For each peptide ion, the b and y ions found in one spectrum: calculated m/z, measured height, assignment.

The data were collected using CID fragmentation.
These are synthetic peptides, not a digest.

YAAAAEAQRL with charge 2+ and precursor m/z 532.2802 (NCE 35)
466.733 ... 100 <b9²⁺> / 687.378 ... 58 <y6> / 829.453 ... 54 <y8> / 616.341 ... 53 <y5> / 487.299 ... 34 <y4> / 758.416 ... 29 <y7> /
235.108 ... 26 <b2> / 306.145 ... 24 <b3> / 377.182 ... 24 <b4> / 448.219 ... 21 <b5> / 416.262 ... 18 <y3> / 577.262 ... 17 <b6> /
288.203 ... 14 <y2> / 415.230 ... 13 <y8²⁺> / 648.299 ... 12 <b7> / 776.357 ... 10 <b8> / 344.193 ... 2 <y6²⁺> / 900.490 ... 2 <y9> /
932.458 ... 2 <b9> / 450.749 ... 1 <y9²⁺> / 379.711 ... 1 <y7²⁺> / 308.674 ... 1 <y5²⁺>

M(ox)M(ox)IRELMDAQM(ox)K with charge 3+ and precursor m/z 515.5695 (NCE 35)
608.271 ... 100 <y5> / 408.162 ... 96 <b3> / 493.244 ... 72 <y4> / 403.699 ... 63 <b6²⁺> / 739.311 ... 46 <y6> / 626.280 ... 38 <b10²⁺> /
469.219 ... 34 <b7²⁺> / 625.815 ... 33 <y10²⁺> / 526.732 ... 32 <b8²⁺> / 699.333 ... 30 <y11²⁺> / 699.798 ... 30 <b11²⁺> / 247.126 ... 22 <y4²⁺> /
806.390 ... 20 <b6> / 422.207 ... 20 <y3> / 569.273 ... 20 <y9²⁺> / 693.306 ... 17 <b5> / 347.157 ... 17 <b5²⁺> / 295.078 ... 15 <b2> /
370.159 ... 14 <y6²⁺> / 294.148 ... 12 <y2> / 562.251 ... 12 <b9²⁺> / 491.223 ... 11 <y8²⁺> / 564.263 ... 9 <b4> / 282.635 ... 8 <b4²⁺> /
304.639 ... 8 <y5²⁺> / 211.607 ... 4 <y3²⁺> / 937.430 ... 4 <b7> / 1052.457 ... 2 <b8> / 852.395 ... 2 <y7> / 147.113 ... 1 <y1> /
1123.495 ... 1 <b9> / 981.438 ... 1 <y8> / 1251.553 ... 1 <b10>

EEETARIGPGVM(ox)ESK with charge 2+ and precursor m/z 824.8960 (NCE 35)
695.853 ... 100 <y13²⁺> / 760.375 ... 99 <y14²⁺> / 716.321 ... 97 <b6> / 1139.569 ... 92 <b11> / 886.427 ... 80 <b8> / 631.332 ... 77 <y12²⁺> /
763.365 ... 66 <y7> / 1415.647 ... 53 <b13> / 510.223 ... 40 <y4> / 933.471 ... 36 <y9> / 751.843 ... 32 <b14²⁺> / 1089.572 ... 25 <y10> /
1286.604 ... 23 <b12> / 829.405 ... 22 <b7> / 1502.679 ... 19 <b14> / 1160.609 ... 16 <y11> / 1040.501 ... 12 <b10> / 666.313 ... 11 <y6> /
234.145 ... 11 <y2> / 545.290 ... 10 <y10²⁺> / 580.808 ... 10 <y11²⁺> / 363.187 ... 9 <y3> / 609.291 ... 9 <y5> / 1261.657 ... 7 <y12> /
492.243 ... 7 <b9²⁺> / 259.092 ... 6 <b2> / 708.327 ... 5 <b13²⁺> / 983.479 ... 5 <b9> / 570.288 ... 4 <b11²⁺> / 388.135 ... 4 <b3> /
1390.699 ... 4 <y13> / 560.220 ... 4 <b5> / 489.183 ... 2 <b4> / 410.697 ... 2 <y8²⁺> / 467.239 ... 2 <y9²⁺> / 443.717 ... 2 <b8²⁺> /
382.186 ... 1 <y7²⁺> / 415.206 ... 1 <b7²⁺> / 1519.742 ... 1 <y14> / 820.387 ... 1 <y8>

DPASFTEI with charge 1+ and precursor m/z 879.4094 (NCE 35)
748.315 ... 100 <b7> / 619.272 ... 41 <b6> / 518.225 ... 10 <b5> / 596.293 ... 5 <y5> / 509.261 ... 4 <y4> / 371.156 ... 3 <b4> /
284.124 ... 2 <b3> / 764.383 ... 2 <y7> / 362.192 ... 2 <y3> / 667.330 ... 1 <y6> / 261.145 ... 1 <y2>